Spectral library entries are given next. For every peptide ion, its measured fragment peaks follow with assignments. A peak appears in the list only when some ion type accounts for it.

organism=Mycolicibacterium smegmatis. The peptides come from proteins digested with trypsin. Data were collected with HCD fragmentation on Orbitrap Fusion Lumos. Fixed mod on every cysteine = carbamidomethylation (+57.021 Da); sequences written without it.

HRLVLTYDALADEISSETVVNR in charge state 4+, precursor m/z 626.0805
mass=201.12, height=82 int IS
mass=245.08, height=16 int DE
mass=289.16, height=22 y2
mass=388.23, height=46 y3
mass=487.30, height=35 y4
mass=499.77, height=44 b8 2+
mass=535.29, height=89 b9 2+
mass=588.34, height=91 y5
mass=591.83, height=54 b10 2+
mass=684.86, height=81 b12 2+
mass=749.39, height=100 b13 2+
mass=804.42, height=54 y7
mass=891.45, height=87 y8
mass=998.55, height=14 b8
mass=1069.57, height=27 b9
Match confidence: 0.99

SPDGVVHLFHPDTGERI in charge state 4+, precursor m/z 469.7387
mass=157.10, height=22 a2
mass=185.09, height=31 b2
mass=272.12, height=16 a3
mass=385.19, height=21 y7-H2O 2+
mass=394.20, height=100 y7 2+
mass=447.98, height=34 y16 4+
mass=526.28, height=21 y14 3+
mass=575.31, height=71 y5
mass=592.80, height=21 y10 2+
mass=661.33, height=47 y11 2+
mass=690.34, height=51 y6
mass=710.87, height=26 y12 2+
mass=711.37, height=33 y12 2+ M+1
mass=787.39, height=68 y7
mass=1071.52, height=27 y9
Match confidence: 0.99

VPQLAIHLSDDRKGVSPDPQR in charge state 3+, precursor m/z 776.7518
mass=169.13, height=6 a2
mass=175.12, height=4 y1
mass=197.13, height=4 b2
mass=226.12, height=11 int PQ
mass=325.19, height=4 b3
mass=339.20, height=11 int PQL
mass=400.23, height=100 y3
mass=410.24, height=11 int PQLA
mass=438.27, height=4 b4
mass=509.31, height=7 b5
mass=523.32, height=4 int PQLAI
mass=570.32, height=7 y10 2+
mass=622.39, height=6 b6
mass=627.83, height=22 y11 2+
mass=743.73, height=41 y20 3+
mass=853.93, height=28 y15 2+
mass=945.99, height=29 y17 2+
mass=965.01, height=29 b18 2+
mass=1002.53, height=15 y18 2+
mass=1066.56, height=14 y19 2+
mass=1115.09, height=5 y20 2+
mass=1189.62, height=3 b11
Match confidence: 0.99